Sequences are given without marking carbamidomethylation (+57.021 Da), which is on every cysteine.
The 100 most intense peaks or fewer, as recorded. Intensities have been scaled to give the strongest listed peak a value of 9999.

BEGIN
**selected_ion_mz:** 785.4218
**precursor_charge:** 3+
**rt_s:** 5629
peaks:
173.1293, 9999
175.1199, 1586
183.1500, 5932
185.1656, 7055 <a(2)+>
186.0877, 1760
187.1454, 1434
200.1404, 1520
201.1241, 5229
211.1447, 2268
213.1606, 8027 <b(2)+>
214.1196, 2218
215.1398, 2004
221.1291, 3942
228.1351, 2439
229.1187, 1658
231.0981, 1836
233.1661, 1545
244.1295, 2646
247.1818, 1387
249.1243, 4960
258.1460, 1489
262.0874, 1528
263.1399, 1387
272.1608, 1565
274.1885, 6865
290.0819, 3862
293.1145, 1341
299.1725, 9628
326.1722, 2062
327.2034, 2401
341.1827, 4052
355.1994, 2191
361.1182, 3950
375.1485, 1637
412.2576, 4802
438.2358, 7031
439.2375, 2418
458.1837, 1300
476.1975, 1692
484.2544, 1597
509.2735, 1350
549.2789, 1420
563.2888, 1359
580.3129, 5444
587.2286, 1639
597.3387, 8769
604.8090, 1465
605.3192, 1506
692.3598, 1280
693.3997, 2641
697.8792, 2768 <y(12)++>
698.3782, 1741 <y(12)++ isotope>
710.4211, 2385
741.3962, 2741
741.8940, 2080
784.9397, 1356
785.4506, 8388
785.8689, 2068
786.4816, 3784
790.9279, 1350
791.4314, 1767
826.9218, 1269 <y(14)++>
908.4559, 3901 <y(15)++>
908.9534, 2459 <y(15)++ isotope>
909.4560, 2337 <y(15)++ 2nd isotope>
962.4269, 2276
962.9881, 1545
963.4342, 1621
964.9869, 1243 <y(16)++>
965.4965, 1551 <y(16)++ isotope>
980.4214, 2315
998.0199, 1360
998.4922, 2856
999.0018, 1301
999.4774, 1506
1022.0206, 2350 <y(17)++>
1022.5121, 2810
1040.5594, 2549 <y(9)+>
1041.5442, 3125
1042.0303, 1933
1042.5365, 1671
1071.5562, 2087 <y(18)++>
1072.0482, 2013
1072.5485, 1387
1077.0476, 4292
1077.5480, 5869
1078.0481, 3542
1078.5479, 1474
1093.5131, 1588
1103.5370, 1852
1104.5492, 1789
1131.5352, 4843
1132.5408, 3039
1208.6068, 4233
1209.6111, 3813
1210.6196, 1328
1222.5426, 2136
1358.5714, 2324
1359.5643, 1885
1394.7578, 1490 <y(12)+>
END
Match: VLVNLYEEPEKPHNALDFVK (90%)
Elemental formula: C109H168N26O32
Matched intensity: 14%
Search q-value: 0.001
Protein: c-Myc-binding protein (NEMVEDRAFT_v1g236875, A7S2N6)
Position in protein: 31-50
Species: Nematostella vectensis

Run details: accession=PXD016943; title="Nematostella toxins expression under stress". This one is from Nematostella vectensis. Digestion was done with trypsin. The fragmentation method was HCD, and the measurements were made on Q Exactive.